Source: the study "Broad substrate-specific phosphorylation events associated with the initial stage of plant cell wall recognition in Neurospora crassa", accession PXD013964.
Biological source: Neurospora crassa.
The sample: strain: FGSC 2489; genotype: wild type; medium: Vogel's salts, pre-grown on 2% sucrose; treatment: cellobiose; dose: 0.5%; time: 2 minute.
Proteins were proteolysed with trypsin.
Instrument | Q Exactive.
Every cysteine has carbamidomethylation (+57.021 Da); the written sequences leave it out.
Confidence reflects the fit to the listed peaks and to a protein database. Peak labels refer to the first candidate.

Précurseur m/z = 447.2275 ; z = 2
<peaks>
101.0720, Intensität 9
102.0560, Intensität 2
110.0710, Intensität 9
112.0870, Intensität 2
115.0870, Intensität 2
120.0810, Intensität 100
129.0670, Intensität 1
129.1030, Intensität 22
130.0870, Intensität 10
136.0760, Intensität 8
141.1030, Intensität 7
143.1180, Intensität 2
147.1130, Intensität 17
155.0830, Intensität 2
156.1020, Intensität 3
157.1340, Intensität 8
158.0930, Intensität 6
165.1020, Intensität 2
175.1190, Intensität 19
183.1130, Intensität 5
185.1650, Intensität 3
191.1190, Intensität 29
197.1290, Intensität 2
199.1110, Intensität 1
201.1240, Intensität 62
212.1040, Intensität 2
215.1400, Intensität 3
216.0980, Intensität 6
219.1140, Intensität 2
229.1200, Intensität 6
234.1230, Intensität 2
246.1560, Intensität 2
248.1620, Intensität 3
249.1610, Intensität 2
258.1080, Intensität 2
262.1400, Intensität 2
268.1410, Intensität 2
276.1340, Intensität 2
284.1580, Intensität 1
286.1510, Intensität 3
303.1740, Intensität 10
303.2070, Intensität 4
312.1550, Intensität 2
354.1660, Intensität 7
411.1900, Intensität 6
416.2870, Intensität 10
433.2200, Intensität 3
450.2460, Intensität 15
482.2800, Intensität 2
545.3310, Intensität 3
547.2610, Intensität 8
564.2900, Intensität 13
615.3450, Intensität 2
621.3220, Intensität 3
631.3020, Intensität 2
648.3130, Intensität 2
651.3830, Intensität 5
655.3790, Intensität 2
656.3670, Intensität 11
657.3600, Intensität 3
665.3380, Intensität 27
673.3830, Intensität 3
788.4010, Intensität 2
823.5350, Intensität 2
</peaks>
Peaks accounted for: 175.1190 -> y1 +R; 246.1560 -> y2 +A; 303.1740 -> y3 +G; 450.2460 -> y4 +F; 564.2900 -> y5 +N; 665.3380 -> y6 +T; 229.1200 -> b2 +DL; 158.0930 -> y1-NH3; 286.1510 -> y3-NH3; 433.2200 -> y4-NH3; 547.2610 -> y5-NH3; 648.3130 -> y6-NH3; 312.1550 -> b3-H2O; 201.1240 -> a2; 101.0720 -> internal GA-CO; 129.0670 -> internal GA; 197.1290 -> internal LT-H2O; 215.1400 -> internal LT; 216.0980 -> internal TN; 276.1340 -> internal FGA; 112.0870 -> Imm-R-NH3; 120.0810 -> Imm-F
First choice: DLTNFGAR - 99%
PTMs: none
Chemical formula: C38H60N12O13
Precursor error: +0.2 ppm
Protein match: Leucine--tRNA ligase, cytoplasmic (leu-6, P10857)
Position in protein: 226-233
Organism: Neurospora crassa
Measured neutral mass: 892.440 Da
Residues the ladder does not order: D1-L2